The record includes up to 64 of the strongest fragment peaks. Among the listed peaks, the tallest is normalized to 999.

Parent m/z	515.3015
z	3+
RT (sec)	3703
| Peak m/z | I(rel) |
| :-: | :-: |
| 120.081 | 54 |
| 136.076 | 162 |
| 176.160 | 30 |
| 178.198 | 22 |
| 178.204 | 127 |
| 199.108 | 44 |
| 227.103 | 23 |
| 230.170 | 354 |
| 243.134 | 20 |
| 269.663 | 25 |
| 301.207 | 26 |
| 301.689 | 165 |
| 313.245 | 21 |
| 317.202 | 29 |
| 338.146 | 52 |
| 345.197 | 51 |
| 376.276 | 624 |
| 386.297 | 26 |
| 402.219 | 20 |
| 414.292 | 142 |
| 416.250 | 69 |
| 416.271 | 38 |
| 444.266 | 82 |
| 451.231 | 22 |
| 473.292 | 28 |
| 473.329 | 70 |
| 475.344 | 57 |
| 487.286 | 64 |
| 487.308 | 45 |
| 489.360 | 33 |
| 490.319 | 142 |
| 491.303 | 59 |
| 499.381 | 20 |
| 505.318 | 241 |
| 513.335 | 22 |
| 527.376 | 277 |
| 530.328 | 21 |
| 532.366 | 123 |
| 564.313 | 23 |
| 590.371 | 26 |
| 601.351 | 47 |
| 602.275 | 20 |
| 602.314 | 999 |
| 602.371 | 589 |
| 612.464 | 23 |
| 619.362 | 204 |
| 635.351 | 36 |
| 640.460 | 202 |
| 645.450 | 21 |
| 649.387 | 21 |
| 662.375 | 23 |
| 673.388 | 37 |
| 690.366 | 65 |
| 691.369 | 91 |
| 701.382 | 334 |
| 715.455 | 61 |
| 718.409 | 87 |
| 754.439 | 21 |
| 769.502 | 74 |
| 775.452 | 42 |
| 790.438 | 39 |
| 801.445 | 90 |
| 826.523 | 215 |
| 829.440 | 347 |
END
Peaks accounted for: int. PE-CO 199.11, int. PE 227.10, tag ion 230.17, y3^2 301.69, y1 376.28, b1 416.25, b2 487.29, y2-H2O 487.31, y2 505.32, b3 602.31, y3 602.37, a4 673.39, b4 701.38, y4 715.46, a5 801.45, b5 829.44
Peptide call: [+229.1629]-WADVQLPEK[+229.1629]
Chance of being right: 99%
Error: +1.0 ppm; Share of listed intensity explained: 57%; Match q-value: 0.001; Protein: Putative helicase MOV-10 (Mov10, P23249); Position in protein: 82-90; Organism: Mus musculus; Residues whose order the peaks leave open: none

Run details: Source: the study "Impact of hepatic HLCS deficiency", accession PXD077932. Sample species: Mus musculus. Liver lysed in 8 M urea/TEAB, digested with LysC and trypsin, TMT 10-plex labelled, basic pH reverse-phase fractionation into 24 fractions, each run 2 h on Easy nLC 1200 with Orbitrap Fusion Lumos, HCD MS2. Experimental condition: run type: fraction series; material: liver; genotype: Hlcs floxed; time: 24 h fasted; tmt mix: eGFP-injected control and iCre-injected Hlcs liver knockout; fraction: 7. Cleaved with trypsin. The measurements used Orbitrap Fusion Lumos as the mass spectrometer and HCD for fragmentation.